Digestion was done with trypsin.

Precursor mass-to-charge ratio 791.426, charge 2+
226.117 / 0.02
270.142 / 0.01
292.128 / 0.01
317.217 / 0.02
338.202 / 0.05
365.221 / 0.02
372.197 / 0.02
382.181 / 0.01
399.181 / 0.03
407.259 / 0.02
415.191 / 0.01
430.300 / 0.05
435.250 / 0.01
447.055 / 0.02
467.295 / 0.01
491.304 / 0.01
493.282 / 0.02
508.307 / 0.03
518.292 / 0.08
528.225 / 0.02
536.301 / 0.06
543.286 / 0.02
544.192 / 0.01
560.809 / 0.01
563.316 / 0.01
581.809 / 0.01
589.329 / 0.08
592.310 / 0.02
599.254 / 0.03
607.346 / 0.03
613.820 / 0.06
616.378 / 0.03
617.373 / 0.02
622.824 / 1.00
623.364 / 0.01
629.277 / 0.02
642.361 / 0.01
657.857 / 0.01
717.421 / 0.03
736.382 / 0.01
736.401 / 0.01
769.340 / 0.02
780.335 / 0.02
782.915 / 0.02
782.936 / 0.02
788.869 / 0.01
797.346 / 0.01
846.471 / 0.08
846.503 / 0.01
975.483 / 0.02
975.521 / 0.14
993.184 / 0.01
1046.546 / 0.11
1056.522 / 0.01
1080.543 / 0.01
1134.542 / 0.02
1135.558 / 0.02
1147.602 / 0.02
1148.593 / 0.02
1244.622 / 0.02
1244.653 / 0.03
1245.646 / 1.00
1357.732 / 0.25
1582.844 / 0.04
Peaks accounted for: internal PTA = 270.14; y3 = 317.22; b3 = 338.20; y4 = 430.30; a5 = 508.31; b5-18 = 518.29; internal PTAEE = 528.23; b5 = 536.30; b6-18 = 589.33; b6 = 607.35; y11-18^2 = 613.82; y5 = 616.38; y11^2 = 622.82; internal PTAEET = 629.28; y6 = 717.42; b7 = 736.38; prec-17^2 = 782.92; y7 = 846.47; y8 = 975.52; y9 = 1046.55; b10-18 = 1134.54; y10 = 1147.60; y11 = 1244.65; y12 = 1357.73
Shortlist:
  (-17.03)-QILPTAEETWLGLK (0.98)
Chemical formula: C74H116N16O22 | Theoretical neutral mass: 1580.8450 Da | Bond coverage: 10 of 13 | Observed mass: 1580.837 Da | Residues the ladder does not order: Q1-I2, G12-K14